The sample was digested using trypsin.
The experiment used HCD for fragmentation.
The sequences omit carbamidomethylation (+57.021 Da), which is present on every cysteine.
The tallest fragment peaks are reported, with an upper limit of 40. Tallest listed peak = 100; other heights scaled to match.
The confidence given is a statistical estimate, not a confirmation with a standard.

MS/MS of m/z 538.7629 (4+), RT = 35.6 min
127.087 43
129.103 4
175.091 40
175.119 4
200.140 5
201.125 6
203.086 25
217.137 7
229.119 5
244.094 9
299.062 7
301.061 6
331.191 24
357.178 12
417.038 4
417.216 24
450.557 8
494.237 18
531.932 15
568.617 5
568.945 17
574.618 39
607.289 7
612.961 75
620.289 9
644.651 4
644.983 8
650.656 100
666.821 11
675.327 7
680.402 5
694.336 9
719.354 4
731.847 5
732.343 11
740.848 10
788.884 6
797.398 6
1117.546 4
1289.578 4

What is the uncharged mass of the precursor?
2151.022 Da, which is the difference m/z − 1.00728 multiplied by 4.

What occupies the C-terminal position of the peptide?
Arginine (R).

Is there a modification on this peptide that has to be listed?
Modifications to report: none.

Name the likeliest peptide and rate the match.
AMLDQLMGTSRDGDTTRQR
Conf.: 99%

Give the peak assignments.
175.091 is a2 | 175.119 is y1 | 201.125 is internal LD-CO | 203.086 is b2 | 229.119 is internal LD | 244.094 is internal DQ | 331.191 is y5²⁺ | 357.178 is internal LDQ | 417.216 is y7²⁺ | 450.557 is y12³⁺ | 494.237 is y13³⁺ | 531.932 is y14³⁺ | 574.618 is y15³⁺ | 612.961 is y16³⁺ | 650.656 is y17³⁺ | 666.821 is y12-NH3²⁺ | 675.327 is y12²⁺ | 694.336 is y18³⁺ | 731.847 is y13-H2O²⁺ | 732.343 is y13-NH3²⁺ | 740.848 is y13²⁺ | 788.884 is y14-NH3²⁺ | 797.398 is y14²⁺

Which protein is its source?
Putative RNA-binding protein Luc7-like 2 (LUC7L2, Q9Y383), residues 9 to 27.

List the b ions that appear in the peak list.
b2.

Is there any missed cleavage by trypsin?
Yes, 2; the enzyme did not cut after R11 and R17.

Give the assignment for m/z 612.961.
The peak at m/z 612.961 is the ion y16³⁺, which here means the last 16 residues (DQLMGTSRDGDTTRQR), charge 3+.